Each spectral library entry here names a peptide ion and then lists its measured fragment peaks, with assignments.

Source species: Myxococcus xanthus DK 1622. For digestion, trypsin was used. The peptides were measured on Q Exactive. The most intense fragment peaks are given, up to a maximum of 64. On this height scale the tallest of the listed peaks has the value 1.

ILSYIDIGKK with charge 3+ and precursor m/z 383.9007
#1 84.081 : 0.05 "Imm-K-NH3"
#2 86.097 : 1.00 "Imm-L/I"
#3 87.056 : 0.01
#4 88.040 : 0.02 "Imm-D"
#5 89.060 : 0.10
#6 90.056 : 0.03
#7 99.045 : 0.02
#8 101.060 : 0.05
#9 120.081 : 0.02
#10 129.102 : 0.11 "y1-H2O"
#11 130.086 : 0.02 "y1-NH3"
#12 133.086 : 0.08
#13 136.076 : 0.14 "Imm-Y"
#14 145.086 : 0.11
#15 147.113 : 0.05 "y1"
#16 173.128 : 0.04 "internal LS-CO"
#17 177.112 : 0.01
#18 178.087 : 0.02
#19 186.124 : 0.09 "internal GK"
#20 189.112 : 0.02
#21 199.180 : 0.16 "a2"
#22 201.123 : 0.04 "internal LS"
#23 223.108 : 0.30 "internal SY-CO"
#24 223.159 : 0.01 "y4^2+"
#25 227.175 : 0.05 "b2"
#26 229.118 : 0.01 "internal ID"
#27 249.159 : 0.03
#28 251.103 : 0.07 "internal SY"
#29 268.191 : 0.01
#30 275.208 : 0.02 "y2"
#31 296.197 : 0.01 "b3-H2O"
#32 314.211 : 0.01 "b3"
#33 332.229 : 0.07 "y3"
#34 392.182 : 0.01 "internal YID"
#35 418.748 : 0.01 "y7^2+"
#36 445.313 : 0.08 "y4"
#37 462.265 : 0.01 "y8^2+"
#38 479.213 : 0.01 "internal SYID"
#39 560.340 : 0.09 "y5"
#40 673.424 : 0.11 "y6"
#41 836.488 : 0.04 "y7"
#42 923.521 : 0.04 "y8"
Confidence in the match: almost certain

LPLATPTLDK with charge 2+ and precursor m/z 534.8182
#1 84.081 : 0.10 "Imm-K-NH3"
#2 86.097 : 1.00 "Imm-L/I"
#3 87.045 : 0.03
#4 89.060 : 0.27
#5 98.061 : 0.03
#6 101.060 : 0.04
#7 102.055 : 0.04
#8 104.053 : 0.05
#9 120.081 : 0.19
#10 126.055 : 0.03
#11 129.102 : 0.58 "y1-H2O"
#12 130.087 : 0.06 "y1-NH3"
#13 133.086 : 0.21
#14 136.076 : 0.22
#15 145.086 : 0.03
#16 147.044 : 0.04
#17 147.113 : 0.14 "y1"
#18 157.133 : 0.04 "internal LA-CO"
#19 175.119 : 0.06
#20 177.112 : 0.07
#21 183.149 : 0.81 "a2"
#22 185.129 : 0.03 "internal LA"
#23 199.108 : 0.03 "internal TP"
#24 211.144 : 0.55 "b2"
#25 217.133 : 0.06
#26 219.149 : 0.12
#27 245.129 : 0.05
#28 262.140 : 0.10 "y2"
#29 282.181 : 0.14 "internal PLA"
#30 294.182 : 0.03
#31 324.228 : 0.04 "b3"
#32 343.144 : 0.05
#33 365.220 : 0.04
#34 371.140 : 0.06
#35 375.225 : 0.05 "y3"
#36 376.104 : 0.04
#37 383.233 : 0.05
#38 387.600 : 0.04
#39 400.230 : 0.06
#40 403.166 : 0.03
#41 404.730 : 0.05
#42 411.678 : 0.05
#43 412.173 : 0.04
#44 421.127 : 0.03
#45 426.628 : 0.03
#46 427.219 : 0.09 "internal PTLD"
#47 469.272 : 0.06 "y9-H2O^2+"
#48 471.266 : 0.04
#49 478.277 : 0.42 "y9^2+"
#50 555.314 : 0.03 "y5-H2O"
#51 563.327 : 0.04
#52 573.325 : 0.33 "y5"
#53 585.310 : 0.12
#54 674.371 : 0.15 "y6"
#55 711.397 : 0.04
#56 727.399 : 0.07 "y7-H2O"
#57 745.409 : 0.47 "y7"
#58 807.452 : 0.08
#59 808.454 : 0.20
#60 822.350 : 0.07
#61 840.476 : 0.04 "y8-H2O"
#62 858.492 : 0.34 "y8"
#63 860.409 : 0.03
#64 955.546 : 0.09 "y9"
Confidence in the match: almost certain

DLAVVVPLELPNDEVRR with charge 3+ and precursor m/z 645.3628
#1 136.076 : 0.03
#2 141.102 : 0.03
#3 143.118 : 0.07 "internal AV-CO"
#4 156.102 : 0.03
#5 169.134 : 0.02 "internal VP-CO"
#6 171.113 : 0.10 "internal AV"
#7 171.149 : 0.09 "internal VV-CO"
#8 175.119 : 0.14 "y1"
#9 183.113 : 0.04
#10 183.149 : 0.07 "internal PL-CO"
#11 185.129 : 0.02 "internal LA"
#12 195.113 : 0.02
#13 197.129 : 0.02 "internal VP"
#14 199.144 : 0.10 "internal VV"
#15 201.123 : 0.86 "a2"
#16 211.144 : 0.07 "internal PL"
#17 225.159 : 0.03
#18 229.118 : 0.80 "b2"
#19 233.165 : 0.02
#20 255.134 : 0.03
#21 270.181 : 0.14 "internal AVV"
#22 284.197 : 0.02 "internal LAV"
#23 300.155 : 0.65 "b3"
#24 340.187 : 0.14 "internal PLE"
#25 371.230 : 0.05 "a4"
#26 399.224 : 0.21 "b4"
#27 425.276 : 0.02
#28 430.286 : 0.02 "y3"
#29 439.255 : 0.02 "internal VPLE"
#30 443.229 : 0.06 "y7^2+"
#31 446.577 : 0.04
#32 453.271 : 0.09 "internal PLEL"
#33 470.298 : 0.02 "a5"
#34 498.293 : 0.08 "b5"
#35 499.773 : 0.14 "y8^2+"
#36 552.340 : 0.03
#37 559.331 : 0.11 "y4"
#38 564.294 : 0.04 "y9^2+"
#39 620.838 : 0.03 "y10^2+"
#40 651.409 : 0.02
#41 660.850 : 0.08 "y11-NH3^2+"
#42 669.362 : 1.00 "y11^2+"
#43 710.386 : 0.03 "y12-NH3^2+"
#44 711.348 : 0.02
#45 718.896 : 0.38 "y12^2+"
#46 759.918 : 0.02 "y13-NH3^2+"
#47 768.431 : 0.62 "y13^2+"
#48 779.393 : 0.03
#49 817.965 : 0.32 "y14^2+"
#50 825.421 : 0.02
#51 853.483 : 0.32 "y15^2+"
#52 867.445 : 0.02 "y7-H2O"
#53 868.429 : 0.08 "y7-NH3"
#54 885.454 : 0.09 "y7"
#55 913.487 : 0.02
#56 981.510 : 0.02 "y8-NH3"
#57 998.539 : 0.03 "y8"
#58 1110.550 : 0.03 "y9-NH3"
#59 1127.584 : 0.02 "y9"
#60 1163.609 : 0.03
#61 1181.623 : 0.03
#62 1319.706 : 0.02 "y11-H2O"
#63 1320.695 : 0.04 "y11-NH3"
#64 1337.718 : 0.08 "y11"
Confidence in the match: almost certain

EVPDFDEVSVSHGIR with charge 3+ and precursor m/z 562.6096
#1 120.081 : 0.14 "Imm-F"
#2 129.102 : 0.04
#3 136.076 : 0.05
#4 138.091 : 0.06
#5 141.102 : 0.03
#6 156.102 : 0.10
#7 159.113 : 0.03 "internal VS-CO"
#8 175.119 : 0.16 "y1"
#9 183.113 : 0.42
#10 185.092 : 0.25 "internal PD-CO"
#11 187.109 : 0.03 "internal VS"
#12 201.123 : 1.00 "a2"
#13 211.108 : 0.08 "b2-H2O"
#14 213.087 : 0.48 "internal PD"
#15 229.118 : 0.14 "b2"
#16 235.108 : 0.15 "internal DF-CO"
#17 241.645 : 0.09 "y4^2+"
#18 242.138 : 0.08
#19 243.170 : 0.04
#20 244.173 : 0.05
#21 245.077 : 0.12 "internal DE"
#22 256.154 : 0.06
#23 263.103 : 0.14 "internal DF"
#24 272.149 : 0.05
#25 285.161 : 0.09 "y5^2+"
#26 288.204 : 0.03 "y2"
#27 332.161 : 0.03
#28 334.695 : 0.03 "y6^2+"
#29 344.144 : 0.04 "internal DEV"
#30 345.224 : 0.21 "y3"
#31 360.156 : 0.10 "internal PDF"
#32 378.130 : 0.07 "internal DFD"
#33 378.211 : 0.10 "y7^2+"
#34 392.145 : 0.12 "internal FDE"
#35 427.746 : 0.06 "y8^2+"
#36 457.171 : 0.05
#37 475.183 : 0.21 "internal PDFD"
#38 480.569 : 0.03
#39 482.284 : 0.18 "y4"
#40 483.266 : 0.05 "y9-H2O^2+"
#41 486.572 : 0.35 "y13^3+"
#42 491.217 : 0.03 "internal FDEV"
#43 492.268 : 0.04 "y9^2+"
#44 507.173 : 0.06 "internal DFDE"
#45 549.779 : 0.10 "y10^2+"
#46 569.316 : 0.47 "y5"
#47 576.233 : 0.03
#48 604.225 : 0.17 "internal PDFDE"
#49 623.316 : 0.15 "y11^2+"
#50 651.317 : 0.03
#51 668.384 : 0.16 "y6"
#52 680.829 : 0.16 "y12^2+"
#53 700.849 : 0.03
#54 703.293 : 0.06 "b6"
#55 729.354 : 0.17 "y13^2+"
#56 737.407 : 0.03 "y7-H2O"
#57 755.416 : 0.66 "y7"
#58 772.315 : 0.05
#59 790.322 : 0.03
#60 854.485 : 0.23 "y8"
#61 983.528 : 0.14 "y9"
#62 1098.554 : 0.16 "y10"
#63 1245.622 : 0.08 "y11"
#64 1360.657 : 0.05 "y12"
Confidence in the match: almost certain